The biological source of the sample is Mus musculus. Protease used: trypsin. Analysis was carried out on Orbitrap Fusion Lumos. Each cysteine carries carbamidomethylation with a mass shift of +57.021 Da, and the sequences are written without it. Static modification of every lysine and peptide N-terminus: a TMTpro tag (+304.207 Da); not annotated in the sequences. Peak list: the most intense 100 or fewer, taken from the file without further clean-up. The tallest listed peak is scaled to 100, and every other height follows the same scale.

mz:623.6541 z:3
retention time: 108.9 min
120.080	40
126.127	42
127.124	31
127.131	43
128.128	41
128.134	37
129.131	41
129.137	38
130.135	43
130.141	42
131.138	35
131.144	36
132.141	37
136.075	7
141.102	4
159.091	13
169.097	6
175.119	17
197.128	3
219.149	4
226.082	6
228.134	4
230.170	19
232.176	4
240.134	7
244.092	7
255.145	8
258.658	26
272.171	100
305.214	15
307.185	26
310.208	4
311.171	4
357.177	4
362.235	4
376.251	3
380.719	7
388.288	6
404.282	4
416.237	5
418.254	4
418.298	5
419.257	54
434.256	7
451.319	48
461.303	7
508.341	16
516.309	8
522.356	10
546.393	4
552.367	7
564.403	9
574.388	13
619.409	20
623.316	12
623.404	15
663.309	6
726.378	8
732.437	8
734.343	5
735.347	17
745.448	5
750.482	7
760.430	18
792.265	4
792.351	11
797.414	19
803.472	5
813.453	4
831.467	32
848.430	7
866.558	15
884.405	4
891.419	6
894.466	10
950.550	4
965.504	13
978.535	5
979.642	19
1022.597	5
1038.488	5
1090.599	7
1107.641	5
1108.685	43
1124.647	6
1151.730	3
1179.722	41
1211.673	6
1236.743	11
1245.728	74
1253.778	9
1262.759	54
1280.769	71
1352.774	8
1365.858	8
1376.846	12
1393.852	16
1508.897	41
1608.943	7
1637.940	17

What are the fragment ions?
175.119 -> y1 +R; 272.171 -> y2 +P; 663.309 -> y5 +FED; 792.351 -> y6 +E; 891.419 -> y7 +V; 1038.488 -> y8 +F; 362.235 -> b1 +G; 419.257 -> b2 +G; 516.309 -> b3 +P; 760.430 -> b5 +PF; 831.467 -> b6 +A; 978.535 -> b7 +F; 255.145 -> y2-NH3; 813.453 -> b6-H2O; 732.437 -> a5; 803.472 -> a6; 120.080 -> immonium F; 305.214 -> cleaved tag; 126.127 -> tag reporter; 127.124 -> tag reporter; 127.131 -> tag reporter; 128.128 -> tag reporter; 128.134 -> tag reporter; 129.131 -> tag reporter; 129.137 -> tag reporter; 130.135 -> tag reporter; 130.141 -> tag reporter; 131.138 -> tag reporter; 131.144 -> tag reporter; 132.141 -> tag reporter

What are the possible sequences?
  GGPPFAFVEFEDPR: 0.99

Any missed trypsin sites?
No site was missed.

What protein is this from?
Serine/arginine-rich splicing factor 1 (Srsf1, Q6PDM2), residues 52 to 65.

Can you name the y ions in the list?
y1, y2, y5, y6, y7 and y8.